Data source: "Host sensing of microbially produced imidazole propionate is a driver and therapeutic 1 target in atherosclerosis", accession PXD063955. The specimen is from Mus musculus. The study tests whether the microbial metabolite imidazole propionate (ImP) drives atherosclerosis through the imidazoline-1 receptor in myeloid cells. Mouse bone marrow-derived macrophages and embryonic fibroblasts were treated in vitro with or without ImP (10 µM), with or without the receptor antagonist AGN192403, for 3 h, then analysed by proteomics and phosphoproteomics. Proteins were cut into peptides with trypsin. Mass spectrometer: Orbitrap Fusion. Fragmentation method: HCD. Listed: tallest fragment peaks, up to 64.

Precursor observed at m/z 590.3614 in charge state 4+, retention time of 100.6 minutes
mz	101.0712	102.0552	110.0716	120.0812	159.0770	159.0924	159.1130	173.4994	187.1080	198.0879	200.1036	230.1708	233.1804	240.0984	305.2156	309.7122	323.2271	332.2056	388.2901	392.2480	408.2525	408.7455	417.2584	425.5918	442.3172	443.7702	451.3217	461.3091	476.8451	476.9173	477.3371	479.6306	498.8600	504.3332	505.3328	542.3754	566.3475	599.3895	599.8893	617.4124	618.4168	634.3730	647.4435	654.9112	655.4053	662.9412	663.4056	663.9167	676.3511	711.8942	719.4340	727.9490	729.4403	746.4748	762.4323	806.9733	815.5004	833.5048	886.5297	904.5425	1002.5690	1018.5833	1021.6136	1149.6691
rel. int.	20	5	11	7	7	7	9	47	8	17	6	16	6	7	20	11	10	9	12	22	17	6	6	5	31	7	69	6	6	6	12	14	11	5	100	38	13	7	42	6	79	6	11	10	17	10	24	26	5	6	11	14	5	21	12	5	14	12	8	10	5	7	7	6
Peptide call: (+304.21)-SIIQSAQQDSIK(+304.21)K(+304.21)
Assignment confidence: 0.99
Modified residues: a TMTpro tag on the N-terminus, a TMTpro tag on K12 and a TMTpro tag on K13; Molecular formula: C85[13C]21H183N21[15N]6O31; Monoisotopic mass: 2357.4100 Da; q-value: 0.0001; Species: Mus musculus; Precursor neutral mass: 2357.416 Da; Order not fixed by the main ion series: none
Marked peaks: 451.32 [y(1) +K(+304.21)] | 442.32 [y(2) 2+ +K(+304.21)] | 498.86 [y(3) 2+ +I] | 542.38 [y(4) 2+ +S] | 599.89 [y(5) 2+ +D] | 663.92 [y(6) 2+ +Q] | 727.95 [y(7) 2+ +Q] | 806.97 [y(9) 2+ +SA] | 392.25 [b(1) +(+304.21)-S] | 505.33 [b(2) +I] | 618.42 [b(3) +I] | 746.47 [b(4) +Q] | 833.50 [b(5) +S] | 904.54 [b(6) +A] | 654.91 [y(6)-H2O 2+] | 655.41 [y(6)-NH3 2+] | 719.43 [y(7)-NH3 2+] | 729.44 [b(4)-NH3] | 815.50 [b(5)-H2O] | 886.53 [b(6)-H2O] | 477.34 [a(2)] | 159.08 [int SA] | 200.10 [int AQ] | 101.07 [imm. Q] | 305.22 [intact tag]